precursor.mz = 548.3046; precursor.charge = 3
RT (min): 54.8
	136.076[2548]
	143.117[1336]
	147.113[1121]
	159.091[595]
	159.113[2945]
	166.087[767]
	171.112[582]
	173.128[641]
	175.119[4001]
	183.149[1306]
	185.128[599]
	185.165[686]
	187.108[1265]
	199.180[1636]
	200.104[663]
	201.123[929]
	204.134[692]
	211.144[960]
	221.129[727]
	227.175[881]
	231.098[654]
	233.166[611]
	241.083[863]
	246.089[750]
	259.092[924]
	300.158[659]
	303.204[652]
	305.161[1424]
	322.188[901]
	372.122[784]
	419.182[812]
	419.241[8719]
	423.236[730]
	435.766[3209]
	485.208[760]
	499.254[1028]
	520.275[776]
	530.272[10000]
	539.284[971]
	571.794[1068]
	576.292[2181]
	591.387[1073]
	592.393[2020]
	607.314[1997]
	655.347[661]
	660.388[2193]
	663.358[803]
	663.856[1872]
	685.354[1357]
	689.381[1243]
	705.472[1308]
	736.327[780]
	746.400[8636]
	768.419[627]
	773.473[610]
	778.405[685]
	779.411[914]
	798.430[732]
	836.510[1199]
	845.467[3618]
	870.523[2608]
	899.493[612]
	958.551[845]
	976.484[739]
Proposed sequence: SVLDAAQIVGLNC[+71.0371]LR 70%
Assignments:
159.113: a2+
175.119: y1+
187.108: b2+
300.158: int(LDA)
423.236: y7++
539.284: b6-H2O+
576.292: y4+
663.358: y12-H2O++
685.354: b7+
689.381: y5+
746.400: y6+
798.430: b8+
845.467: y7+
958.551: y8+

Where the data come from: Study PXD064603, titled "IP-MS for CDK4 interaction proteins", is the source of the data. Species: Homo sapiens. Conditions of this sample: strain: HEK-293T; material: cells; genotype: Flag-CDK4 overexpression; treatment: anti-Flag immunoprecipitation; time: 48 h after transfection; extract: Flag M2-agarose pull-down, SDS-PAGE. Peptides were generated by digestion with trypsin. The instrument was Orbitrap Fusion Lumos, and the fragmentation method was HCD.